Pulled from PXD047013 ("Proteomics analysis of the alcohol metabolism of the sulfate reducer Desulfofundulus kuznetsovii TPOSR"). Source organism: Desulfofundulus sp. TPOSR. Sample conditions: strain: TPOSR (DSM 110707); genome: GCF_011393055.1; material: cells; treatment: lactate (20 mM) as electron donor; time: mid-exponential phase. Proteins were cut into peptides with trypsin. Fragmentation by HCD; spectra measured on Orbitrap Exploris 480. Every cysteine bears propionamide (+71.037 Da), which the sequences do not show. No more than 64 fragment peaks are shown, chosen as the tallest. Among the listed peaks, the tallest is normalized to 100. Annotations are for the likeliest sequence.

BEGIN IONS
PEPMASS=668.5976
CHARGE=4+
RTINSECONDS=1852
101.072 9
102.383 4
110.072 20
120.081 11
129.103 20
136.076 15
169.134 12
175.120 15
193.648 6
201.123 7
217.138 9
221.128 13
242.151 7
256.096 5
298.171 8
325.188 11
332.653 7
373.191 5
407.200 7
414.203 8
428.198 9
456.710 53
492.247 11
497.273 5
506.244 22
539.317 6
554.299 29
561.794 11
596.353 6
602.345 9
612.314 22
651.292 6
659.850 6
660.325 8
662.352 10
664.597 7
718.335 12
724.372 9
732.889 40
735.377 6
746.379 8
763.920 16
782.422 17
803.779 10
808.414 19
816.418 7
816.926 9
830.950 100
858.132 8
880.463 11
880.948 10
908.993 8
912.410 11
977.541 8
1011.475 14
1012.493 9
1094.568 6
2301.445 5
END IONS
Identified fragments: 101.072 (immonium Q) | 110.072 (immonium H) | 120.081 (immonium F) | 136.076 (immonium Y) | 175.120 (y(1)) | 221.128 (a(2)) | 242.151 (int QI) | 298.171 (y(4)++) | 325.188 (int PVQ) | 428.198 (b(7)++) | 456.710 (b(8)++) | 506.244 (b(9)++) | 539.317 (int PVQIT) | 554.299 (y(14)+++) | 561.794 (y(9)++) | 612.314 (y(10)++) | 659.850 (y(11)-H2O++) | 718.335 (b(6)) | 724.372 (y(12)-NH3++) | 732.889 (y(12)++) | 782.422 (y(13)++) | 808.414 (y(21)+++) | 830.950 (y(14)++) | 908.993 (y(16)++) | 912.410 (b(8)) | 1011.475 (b(9))
Candidate: TFHNAFHGVPVQITPAMLDTYRR
Confidence in the match: confident, 99%
Modifications: none; Monoisotopic mass: 2670.3489 Da; Precursor mass error: +4.6 ppm; Intensity explained: 65%; Backbone bonds with an ion: 11 of 22; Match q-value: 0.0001